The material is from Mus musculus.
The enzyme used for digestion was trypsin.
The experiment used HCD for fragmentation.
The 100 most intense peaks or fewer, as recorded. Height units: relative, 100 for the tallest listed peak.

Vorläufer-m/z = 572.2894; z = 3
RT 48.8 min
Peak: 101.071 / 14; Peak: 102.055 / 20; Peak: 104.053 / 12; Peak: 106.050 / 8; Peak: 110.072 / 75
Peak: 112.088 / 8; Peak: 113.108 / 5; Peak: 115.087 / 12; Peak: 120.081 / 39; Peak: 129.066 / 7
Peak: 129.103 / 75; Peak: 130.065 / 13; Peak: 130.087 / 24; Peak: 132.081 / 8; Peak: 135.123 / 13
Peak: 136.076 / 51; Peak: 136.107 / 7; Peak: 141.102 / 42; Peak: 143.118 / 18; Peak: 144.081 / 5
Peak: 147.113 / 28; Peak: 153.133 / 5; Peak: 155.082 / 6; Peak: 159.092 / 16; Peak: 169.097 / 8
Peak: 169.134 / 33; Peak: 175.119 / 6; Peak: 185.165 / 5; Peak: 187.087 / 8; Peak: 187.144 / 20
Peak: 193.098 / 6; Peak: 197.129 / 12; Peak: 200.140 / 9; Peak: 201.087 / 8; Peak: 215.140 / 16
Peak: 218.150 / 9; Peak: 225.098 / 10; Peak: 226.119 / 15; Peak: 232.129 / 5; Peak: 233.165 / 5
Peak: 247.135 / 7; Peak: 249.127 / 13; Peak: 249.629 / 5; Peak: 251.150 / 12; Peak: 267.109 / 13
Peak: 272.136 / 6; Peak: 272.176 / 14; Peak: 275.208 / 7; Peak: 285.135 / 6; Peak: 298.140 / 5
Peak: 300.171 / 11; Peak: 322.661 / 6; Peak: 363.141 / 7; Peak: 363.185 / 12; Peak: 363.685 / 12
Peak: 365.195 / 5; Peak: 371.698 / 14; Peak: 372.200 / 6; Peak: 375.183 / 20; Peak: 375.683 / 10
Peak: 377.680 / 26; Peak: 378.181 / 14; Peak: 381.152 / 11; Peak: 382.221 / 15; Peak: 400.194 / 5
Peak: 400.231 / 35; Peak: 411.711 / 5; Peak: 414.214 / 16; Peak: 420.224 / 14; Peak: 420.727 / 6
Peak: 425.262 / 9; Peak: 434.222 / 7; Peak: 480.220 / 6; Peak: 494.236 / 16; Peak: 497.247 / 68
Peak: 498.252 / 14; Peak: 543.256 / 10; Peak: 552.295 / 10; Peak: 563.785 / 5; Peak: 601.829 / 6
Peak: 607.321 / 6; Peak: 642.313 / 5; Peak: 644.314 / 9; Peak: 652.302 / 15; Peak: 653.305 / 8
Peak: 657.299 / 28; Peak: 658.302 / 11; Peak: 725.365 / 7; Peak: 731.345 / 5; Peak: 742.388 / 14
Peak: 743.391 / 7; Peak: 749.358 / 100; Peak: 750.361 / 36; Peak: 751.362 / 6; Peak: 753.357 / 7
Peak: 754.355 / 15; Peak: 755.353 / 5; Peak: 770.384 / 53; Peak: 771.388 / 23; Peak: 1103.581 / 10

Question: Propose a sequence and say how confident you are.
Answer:
1. YLHENLPVPQRN(+0.98)FS (prob. 95%)

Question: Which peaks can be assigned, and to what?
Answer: 106.050 y1, 652.302 y5, 749.358 y6, 375.183 y6^2+, 414.214 b3, 543.256 b4, 657.299 b5, 770.384 b6, 434.222 b7^2+, 731.345 y6-H2O, 753.357 b6-NH3, 742.388 a6, 363.141 internal HEN-H2O, 381.152 internal HEN, 382.221 internal PQR, 400.194 internal QRN(+0.98), 494.236 internal LHEN, 497.247 internal PQRN(+0.98), 644.314 internal PQRN(+0.98)F, 101.071 Imm-Q, 102.055 Imm-E, 110.072 Imm-H, 112.088 Imm-R-NH3, 120.081 Imm-F, 136.076 Imm-Y, 375.683 y6^2+ isotope, 498.252 internal PQRN(+0.98) isotope, 653.305 y5 isotope, 658.302 b5 isotope, 743.391 a6 isotope, 750.361 y6 isotope, 751.362 y6 2nd isotope, 771.388 b6 isotope

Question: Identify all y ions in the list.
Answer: y1, y5 and y6.

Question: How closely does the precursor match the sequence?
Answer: The calculated m/z is 572.2898, so the error is -0.6 ppm.

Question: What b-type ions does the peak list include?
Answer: b3, b4, b5, b6 and b7.

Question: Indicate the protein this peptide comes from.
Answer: Delta-1-pyrroline-5-carboxylate synthase (Aldh18a1, Q9Z110), residues 782 to 795.